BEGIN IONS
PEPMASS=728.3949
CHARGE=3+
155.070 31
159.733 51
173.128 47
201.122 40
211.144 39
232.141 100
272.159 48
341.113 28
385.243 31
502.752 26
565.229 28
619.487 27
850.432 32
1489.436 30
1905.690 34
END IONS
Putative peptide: VTALVGPRATSYTLVESFSGK
Probability: 0.60
Neutral mass: 2182.163 Da
Peak labels:
| m/z | ion |
|---|---|
| 173.128 | a(2) |
| 201.122 | b(2) |
| 272.159 | b(3) |
| 385.243 | b(4) |
| 850.432 | y(16)++ |

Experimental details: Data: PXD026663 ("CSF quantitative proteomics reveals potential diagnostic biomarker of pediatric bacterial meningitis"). The sample comes from Homo sapiens. The protein sample was treated with trypsin for digestion. Analysis was carried out on Q Exactive. The software merged each recognised isotope cluster into one peak at charge 1.